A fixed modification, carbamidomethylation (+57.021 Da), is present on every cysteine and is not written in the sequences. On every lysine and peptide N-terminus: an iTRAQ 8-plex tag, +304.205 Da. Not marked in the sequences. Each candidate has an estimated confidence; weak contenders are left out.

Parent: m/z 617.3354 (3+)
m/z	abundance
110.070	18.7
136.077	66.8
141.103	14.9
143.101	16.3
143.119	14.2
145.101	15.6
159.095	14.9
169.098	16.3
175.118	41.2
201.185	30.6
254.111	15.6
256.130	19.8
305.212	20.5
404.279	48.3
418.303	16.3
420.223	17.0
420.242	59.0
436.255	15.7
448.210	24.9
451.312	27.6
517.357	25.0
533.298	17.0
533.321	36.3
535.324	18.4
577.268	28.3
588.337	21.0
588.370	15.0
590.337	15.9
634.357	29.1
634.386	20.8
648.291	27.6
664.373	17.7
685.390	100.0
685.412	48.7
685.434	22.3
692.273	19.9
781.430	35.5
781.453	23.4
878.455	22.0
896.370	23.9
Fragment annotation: y_3++ = 159.095, y_1 = 175.118, int(PAS) = 256.130, tag ion = 305.212, b_1 = 420.242, b_2 = 533.321, y_11++ = 535.324, y_6 = 588.337, b_3 = 634.386, y_7 = 685.390, b_4 = 781.430, y_8-NH3 = 781.453
Peptide matches:
  DLTFPSSIPASLAAR, 99%
Precursor mass error: -22.1 ppm; Matched intensity: 38%; Cleavages seen: 8 of 14; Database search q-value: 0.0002; Precursor neutral mass: 1848.984 Da; Residues the ladder does not order: P5-I8, A10-L12

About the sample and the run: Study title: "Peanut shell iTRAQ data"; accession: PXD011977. The material is from Arachis hypogaea. Digestion protease: trypsin. Recorded on TripleTOF 5600.